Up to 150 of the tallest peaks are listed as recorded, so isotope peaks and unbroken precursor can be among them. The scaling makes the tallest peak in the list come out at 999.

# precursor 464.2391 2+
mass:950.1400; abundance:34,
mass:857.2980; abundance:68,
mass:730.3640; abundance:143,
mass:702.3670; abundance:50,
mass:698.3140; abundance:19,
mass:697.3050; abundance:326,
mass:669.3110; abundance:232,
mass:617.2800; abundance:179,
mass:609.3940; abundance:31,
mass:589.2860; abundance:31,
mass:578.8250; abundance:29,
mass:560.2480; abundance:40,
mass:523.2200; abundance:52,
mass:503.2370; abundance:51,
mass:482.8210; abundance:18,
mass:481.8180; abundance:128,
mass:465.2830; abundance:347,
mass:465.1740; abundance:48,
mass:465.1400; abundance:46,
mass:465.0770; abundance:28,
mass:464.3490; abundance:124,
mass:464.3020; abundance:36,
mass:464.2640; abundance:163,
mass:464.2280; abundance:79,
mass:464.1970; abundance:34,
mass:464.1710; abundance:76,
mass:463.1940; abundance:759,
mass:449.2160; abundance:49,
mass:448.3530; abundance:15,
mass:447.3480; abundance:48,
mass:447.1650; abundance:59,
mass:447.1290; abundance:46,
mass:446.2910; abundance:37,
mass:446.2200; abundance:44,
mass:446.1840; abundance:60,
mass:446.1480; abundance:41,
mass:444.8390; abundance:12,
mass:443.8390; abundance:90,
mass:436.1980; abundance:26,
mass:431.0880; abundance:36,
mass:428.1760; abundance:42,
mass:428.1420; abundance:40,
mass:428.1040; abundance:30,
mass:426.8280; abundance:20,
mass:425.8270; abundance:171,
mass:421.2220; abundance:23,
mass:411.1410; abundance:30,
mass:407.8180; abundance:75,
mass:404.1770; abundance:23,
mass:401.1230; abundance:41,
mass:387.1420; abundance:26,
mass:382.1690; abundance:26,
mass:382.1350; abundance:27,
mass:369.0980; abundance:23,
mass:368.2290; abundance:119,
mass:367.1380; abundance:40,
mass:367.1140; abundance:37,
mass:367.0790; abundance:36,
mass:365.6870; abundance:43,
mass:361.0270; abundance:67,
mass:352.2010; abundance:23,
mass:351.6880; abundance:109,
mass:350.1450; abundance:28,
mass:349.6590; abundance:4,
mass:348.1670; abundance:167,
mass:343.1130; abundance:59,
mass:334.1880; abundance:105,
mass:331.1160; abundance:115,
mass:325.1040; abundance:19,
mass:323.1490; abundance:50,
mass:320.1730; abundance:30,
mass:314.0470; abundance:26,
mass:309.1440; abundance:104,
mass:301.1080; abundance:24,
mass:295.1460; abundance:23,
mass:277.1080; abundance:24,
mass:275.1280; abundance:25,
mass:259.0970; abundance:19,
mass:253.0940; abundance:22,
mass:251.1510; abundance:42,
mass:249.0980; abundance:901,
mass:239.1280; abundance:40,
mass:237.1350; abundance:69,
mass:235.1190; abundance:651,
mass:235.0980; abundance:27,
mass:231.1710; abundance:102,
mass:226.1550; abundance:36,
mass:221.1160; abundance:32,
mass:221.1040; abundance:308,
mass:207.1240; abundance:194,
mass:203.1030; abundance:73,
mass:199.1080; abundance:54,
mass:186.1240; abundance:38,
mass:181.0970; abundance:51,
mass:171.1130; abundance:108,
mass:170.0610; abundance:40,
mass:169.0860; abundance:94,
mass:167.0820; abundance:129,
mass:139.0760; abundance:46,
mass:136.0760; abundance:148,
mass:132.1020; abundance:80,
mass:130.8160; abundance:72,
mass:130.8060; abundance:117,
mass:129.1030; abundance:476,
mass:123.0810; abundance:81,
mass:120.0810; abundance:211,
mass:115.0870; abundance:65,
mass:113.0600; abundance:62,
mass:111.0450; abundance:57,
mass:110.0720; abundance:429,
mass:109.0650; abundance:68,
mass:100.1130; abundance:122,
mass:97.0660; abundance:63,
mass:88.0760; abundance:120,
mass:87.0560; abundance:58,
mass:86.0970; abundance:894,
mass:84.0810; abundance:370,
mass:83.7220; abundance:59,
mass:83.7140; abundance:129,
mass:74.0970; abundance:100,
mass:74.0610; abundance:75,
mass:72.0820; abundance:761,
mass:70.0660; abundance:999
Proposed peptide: (pyro)-QHVDPHVL [moderate]
Precursor neutral mass: 926.464 Da
Annotated peaks: 132.1020: y1, 231.1710: y2, 368.2290: y3, 249.0980: b2, 348.1670: b3, 560.2480: b5, 697.3050: b6, 221.1040: a2, 320.1730: a3, 669.3110: a6, 207.1240: internal PH-CO, 235.1190: internal PH, 237.1350: internal HV, 334.1880: internal PHV, 350.1450: internal DPH, 449.2160: internal HVDP, 70.0660: imm. P, 72.0820: imm. V, 86.0970: imm. L/I, 110.0720: imm. H, 698.3140: b6 M+1

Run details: Sample source (organism): Homo sapiens. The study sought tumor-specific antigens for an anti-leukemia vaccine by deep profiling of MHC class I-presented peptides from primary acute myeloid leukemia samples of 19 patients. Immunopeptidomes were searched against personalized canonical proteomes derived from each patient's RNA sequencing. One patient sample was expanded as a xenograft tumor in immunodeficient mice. The sample: material: leukemic blasts; clinical group: acute myeloid leukemia; extract: MHC class I peptides. Was there a digestion step? No, the peptides were measured without protease treatment. Recorded on Q Exactive HF.